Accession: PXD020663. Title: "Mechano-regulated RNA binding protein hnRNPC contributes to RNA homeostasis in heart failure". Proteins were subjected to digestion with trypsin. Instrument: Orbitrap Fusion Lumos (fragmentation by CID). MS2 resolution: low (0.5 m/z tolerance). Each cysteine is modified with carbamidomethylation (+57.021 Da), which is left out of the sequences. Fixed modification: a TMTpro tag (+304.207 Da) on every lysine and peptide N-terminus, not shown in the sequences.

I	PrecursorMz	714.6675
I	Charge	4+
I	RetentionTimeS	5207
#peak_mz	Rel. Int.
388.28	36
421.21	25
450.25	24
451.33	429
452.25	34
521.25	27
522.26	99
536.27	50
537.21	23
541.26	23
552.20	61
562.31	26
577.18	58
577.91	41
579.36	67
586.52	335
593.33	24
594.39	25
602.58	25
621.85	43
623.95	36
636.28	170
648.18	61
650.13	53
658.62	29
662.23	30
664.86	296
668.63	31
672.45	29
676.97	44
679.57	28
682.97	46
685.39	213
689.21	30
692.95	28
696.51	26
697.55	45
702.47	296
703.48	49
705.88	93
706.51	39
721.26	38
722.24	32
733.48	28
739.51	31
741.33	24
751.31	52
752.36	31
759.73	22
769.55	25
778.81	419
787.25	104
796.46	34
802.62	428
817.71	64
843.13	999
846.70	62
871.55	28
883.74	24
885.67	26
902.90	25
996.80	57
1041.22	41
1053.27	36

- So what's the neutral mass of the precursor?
  Applying (m/z − 1.00728) × 4 yields 2854.641 Da.

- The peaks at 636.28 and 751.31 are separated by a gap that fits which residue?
  Between the peaks lies a gap of 115.03, matching aspartate (D), for which the residue mass is 115.03.

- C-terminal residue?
  Lysine [K].

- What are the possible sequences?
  {"KDSAFLVWEPPIIDGGAK": "firm"}

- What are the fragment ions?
  451.33 = y1; 452.25 = y1 isotope; 522.26 = y2; 562.31 = y3-NH3; 586.52 = y9++; 636.28 = y4; 685.39 = b7++; 751.31 = y5; 752.36 = y5 isotope; 778.81 = b8++; 843.13 = b9++

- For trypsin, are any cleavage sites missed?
  The chain stayed uncut after K1, which makes 1.

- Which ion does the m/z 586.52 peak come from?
  m/z 586.52: y9++, the last 9 residues (PPIIDGGAK), charge 2+.

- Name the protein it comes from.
  Titin (TTN, Q8WZ42), residues 25056 to 25073.

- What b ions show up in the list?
  b7, b8 and b9.